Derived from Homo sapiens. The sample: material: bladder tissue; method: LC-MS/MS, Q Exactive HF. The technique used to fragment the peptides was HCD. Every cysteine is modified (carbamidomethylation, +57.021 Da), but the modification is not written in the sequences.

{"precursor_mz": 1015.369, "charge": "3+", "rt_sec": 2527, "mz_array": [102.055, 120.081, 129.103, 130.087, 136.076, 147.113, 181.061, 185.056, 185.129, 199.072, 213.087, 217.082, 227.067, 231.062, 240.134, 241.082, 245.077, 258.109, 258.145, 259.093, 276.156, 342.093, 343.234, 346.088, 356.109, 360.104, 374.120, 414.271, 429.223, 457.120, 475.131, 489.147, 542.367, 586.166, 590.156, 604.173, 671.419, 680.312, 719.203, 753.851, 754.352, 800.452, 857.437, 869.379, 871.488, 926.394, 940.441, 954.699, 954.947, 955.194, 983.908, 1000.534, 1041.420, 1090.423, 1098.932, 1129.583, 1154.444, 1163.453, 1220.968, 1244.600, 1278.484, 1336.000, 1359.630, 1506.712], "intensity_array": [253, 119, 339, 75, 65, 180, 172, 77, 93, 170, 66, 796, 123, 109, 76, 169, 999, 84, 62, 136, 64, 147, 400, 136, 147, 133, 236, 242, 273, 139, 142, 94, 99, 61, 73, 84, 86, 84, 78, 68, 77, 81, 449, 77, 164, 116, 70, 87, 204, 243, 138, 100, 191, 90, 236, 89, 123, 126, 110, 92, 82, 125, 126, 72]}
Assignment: DEEDDDEDDDDDDFDDEEAEEKAPVK (confident, 99%)
Chemical formula: C120H170N28O65 | Intensity explained: 75% | Bond coverage: 20 of 25 | Protein: Nucleophosmin (NPM1, P06748) | Species: Homo sapiens
Fragment matches:
102.055,E immonium
120.081,F immonium
129.103,y1-18
130.087,y1-17
147.113,y1
217.082,a2
227.067,b2-18
231.062,internal DD
240.134,internal EK-18
241.082,internal EE-18
245.077,b2
258.145,internal EK
259.093,internal EE
342.093,internal EDD-18
343.234,y3
346.088,internal DDD
356.109,b3-18
360.104,internal EDD
374.120,b3
414.271,y4
475.131,internal EDDD
489.147,b4
542.367,y5
586.166,b5-18
604.173,b5
680.312,y12^2
719.203,b6
753.851,y13^2
754.352,y13^2 iso1
800.452,y7
871.488,y8
926.394,y16^2
983.908,y17^2
1000.534,y9
1041.420,y18^2
1090.423,y19-17^2
1098.932,y19^2
1129.583,y10
1154.444,y20-18^2
1163.453,y20^2
1220.968,y21^2
1244.600,y11
1278.484,y22^2
1336.000,y23^2
1359.630,y12